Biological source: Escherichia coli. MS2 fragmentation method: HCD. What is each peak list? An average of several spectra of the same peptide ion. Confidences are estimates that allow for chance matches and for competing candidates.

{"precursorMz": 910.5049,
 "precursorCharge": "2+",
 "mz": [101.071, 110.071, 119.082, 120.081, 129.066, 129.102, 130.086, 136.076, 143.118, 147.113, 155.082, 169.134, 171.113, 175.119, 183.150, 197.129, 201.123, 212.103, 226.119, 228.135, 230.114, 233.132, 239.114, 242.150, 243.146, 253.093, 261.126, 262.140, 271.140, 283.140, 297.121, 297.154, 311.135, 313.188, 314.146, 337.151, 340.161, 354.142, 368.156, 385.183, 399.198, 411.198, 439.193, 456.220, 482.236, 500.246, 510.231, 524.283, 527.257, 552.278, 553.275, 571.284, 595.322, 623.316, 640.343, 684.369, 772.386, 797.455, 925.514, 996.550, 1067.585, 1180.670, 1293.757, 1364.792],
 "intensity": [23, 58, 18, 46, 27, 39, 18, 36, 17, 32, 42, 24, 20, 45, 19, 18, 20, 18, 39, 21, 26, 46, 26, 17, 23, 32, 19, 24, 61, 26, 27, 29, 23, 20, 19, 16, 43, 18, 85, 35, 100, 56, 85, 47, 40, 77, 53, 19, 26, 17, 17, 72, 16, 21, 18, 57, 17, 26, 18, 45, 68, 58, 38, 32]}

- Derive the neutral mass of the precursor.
  M = (m/z − 1.00728) × 2 = 1818.995 Da.

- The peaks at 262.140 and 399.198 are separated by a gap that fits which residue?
  Measured gap 137.058 versus residue mass 137.059: a match to histidine (H).

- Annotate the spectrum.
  {"y1 +K": 147.113, "y2 +D": 262.140, "y3 +H": 399.198, "y4 +T": 500.246, "y5 +A": 571.284, "y6 +L": 684.369, "y7 +I": 797.455, "y8 +Q": 925.514, "y9 +A": 996.550, "y10 +A": 1067.585, "y11 +L": 1180.670, "y12 +L": 1293.757, "y13 +A": 1364.792, "b2 +AG": 129.066, "b4 +AA": 271.140, "b5 +N": 385.183, "b6 +A": 456.220, "b7 +A": 527.257, "b8 +L": 640.343, "y1-H2O": 129.102, "y1-NH3": 130.086, "y4-H2O": 482.236, "y5-H2O": 553.275, "b5-NH3": 368.156, "b6-NH3": 439.193, "b7-NH3": 510.231, "b8-NH3": 623.316, "a2": 101.071, "a4": 243.146, "internal TH": 239.114, "internal QI": 242.150, "internal HD": 253.093, "internal AQI": 313.188, "internal GAAN": 314.146, "internal THD": 354.142, "immonium H": 110.071}

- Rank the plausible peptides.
  AGAANAALLAAQILATHDK - confident, 99%

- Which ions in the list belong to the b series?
  b2, b4, b5, b6, b7 and b8.